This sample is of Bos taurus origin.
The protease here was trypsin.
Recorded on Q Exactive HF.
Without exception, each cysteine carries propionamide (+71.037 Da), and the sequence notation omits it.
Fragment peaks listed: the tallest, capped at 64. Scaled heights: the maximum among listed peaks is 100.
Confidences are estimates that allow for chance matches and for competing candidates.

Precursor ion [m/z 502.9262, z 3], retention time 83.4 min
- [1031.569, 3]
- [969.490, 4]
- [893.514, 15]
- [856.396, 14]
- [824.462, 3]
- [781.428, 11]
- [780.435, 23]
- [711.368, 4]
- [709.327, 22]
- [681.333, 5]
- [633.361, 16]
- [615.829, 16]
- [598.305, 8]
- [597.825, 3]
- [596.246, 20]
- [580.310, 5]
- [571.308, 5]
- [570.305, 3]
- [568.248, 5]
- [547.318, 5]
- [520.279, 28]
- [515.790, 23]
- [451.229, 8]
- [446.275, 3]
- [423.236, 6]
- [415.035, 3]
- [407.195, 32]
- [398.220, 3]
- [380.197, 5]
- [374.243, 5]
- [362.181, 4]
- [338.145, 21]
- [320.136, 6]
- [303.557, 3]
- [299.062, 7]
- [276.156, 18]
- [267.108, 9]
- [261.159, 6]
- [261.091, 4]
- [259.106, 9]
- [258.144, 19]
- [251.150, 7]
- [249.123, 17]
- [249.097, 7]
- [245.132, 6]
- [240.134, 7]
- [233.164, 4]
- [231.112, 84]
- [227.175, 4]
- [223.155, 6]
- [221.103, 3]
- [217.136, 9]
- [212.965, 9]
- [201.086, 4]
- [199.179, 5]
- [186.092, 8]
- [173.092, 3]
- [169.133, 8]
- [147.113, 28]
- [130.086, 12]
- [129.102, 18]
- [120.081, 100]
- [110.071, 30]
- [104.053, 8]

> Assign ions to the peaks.
147.11 y1 | 276.16 y2 | 407.20 y3 | 520.28 y4 | 633.36 y5 | 780.44 y6 | 893.51 y7 | 515.79 y8^2+ | 580.31 y9^2+ | 615.83 y10^2+ | 129.10 y1-H2O | 130.09 y1-NH3 | 258.14 y2-H2O | 571.31 y9-H2O^2+ | 259.11 b2-H2O | 596.25 b5-H2O | 709.33 b6-H2O | 856.40 b7-H2O | 969.49 b8-H2O | 249.12 a2 | 173.09 AE-CO internal | 199.18 LL-CO internal | 201.09 AE internal | 217.14 LM-CO internal | 223.16 HI-CO internal | 227.18 LL internal | 233.16 IF-CO internal | 245.13 LM internal | 249.10 EH-H2O internal | 251.15 HI internal | 261.09 ME internal | 261.16 IF internal | 267.11 EH internal | 320.14 AEH-H2O internal | 338.15 AEH internal | 374.24 IFL internal | 398.22 HIF internal | 451.23 AEHI internal | 104.05 Imm-M | 110.07 Imm-H | 120.08 Imm-F

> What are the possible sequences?
EFAEHIFLLMEK
Estimated confidence: secure
Close rivals: n/a

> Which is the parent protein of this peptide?
N-acylneuraminate cytidylyltransferase (CMAS, Q3SZM5), residues 416 to 427.

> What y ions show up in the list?
y1, y2, y3, y4, y5, y6, y7, y8, y9 and y10.